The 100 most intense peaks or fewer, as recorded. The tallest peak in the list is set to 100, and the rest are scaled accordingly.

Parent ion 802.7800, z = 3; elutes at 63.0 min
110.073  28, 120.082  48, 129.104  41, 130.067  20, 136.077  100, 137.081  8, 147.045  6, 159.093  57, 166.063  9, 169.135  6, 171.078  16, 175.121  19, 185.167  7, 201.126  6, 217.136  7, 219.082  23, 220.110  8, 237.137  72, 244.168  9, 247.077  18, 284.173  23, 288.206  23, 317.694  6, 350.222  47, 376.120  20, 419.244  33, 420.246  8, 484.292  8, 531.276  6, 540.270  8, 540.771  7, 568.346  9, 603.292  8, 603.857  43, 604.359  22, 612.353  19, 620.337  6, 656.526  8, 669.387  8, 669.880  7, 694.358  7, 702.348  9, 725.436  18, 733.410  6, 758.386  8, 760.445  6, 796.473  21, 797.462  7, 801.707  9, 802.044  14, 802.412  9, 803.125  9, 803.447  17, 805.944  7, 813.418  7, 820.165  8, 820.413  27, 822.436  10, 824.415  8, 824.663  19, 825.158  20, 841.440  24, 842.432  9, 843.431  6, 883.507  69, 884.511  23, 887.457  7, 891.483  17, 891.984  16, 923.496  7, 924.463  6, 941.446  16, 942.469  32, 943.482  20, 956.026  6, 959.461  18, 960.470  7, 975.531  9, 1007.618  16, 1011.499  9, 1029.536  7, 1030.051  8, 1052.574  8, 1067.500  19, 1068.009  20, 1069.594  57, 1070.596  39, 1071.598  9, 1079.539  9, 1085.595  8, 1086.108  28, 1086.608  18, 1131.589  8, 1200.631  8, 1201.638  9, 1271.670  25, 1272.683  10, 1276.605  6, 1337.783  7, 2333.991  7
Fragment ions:
284.173  y2
484.292  y4
612.353  y5
725.436  y6
796.473  y7
883.507  y8
1069.594  y9
1200.631  y10
1271.670  y11
891.483  y16++
1085.595  y19++
237.137  b2
350.222  b3
1007.618  b9
568.346  b10++
603.857  b11++
669.387  b12++
805.944  b14++
129.104  y1-H2O
1052.574  y9-NH3
201.126  internal SL
110.073  imm(H)
120.082  imm(F)
159.093  imm(W)
604.359  b11++ 13C
884.511  y8 13C
891.984  y16++ 13C
1070.596  y9 13C
1071.598  y9 13C2
1201.638  y10 13C
1272.683  y11 13C
What it could be:
1. VHIFKPVSVQAMWSALQSLHK, very strong, 99%
Molecular formula: C112H176N30O27S
Calculated monoisotopic mass: 2405.3042 Da
Precursor mass error: +5.8 ppm
Cleavages seen: 13 of 20
Protein: Protein phosphatase Slingshot homolog 2 (SSH2, Q76I76)
Species: Homo sapiens
Order not fixed by the main ion series: V1-H2, F4-K5, P6-V9, S18-L19, H20-K21

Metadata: This one is from Homo sapiens. Protein digestion was performed with trypsin. Fragmentation was done with HCD.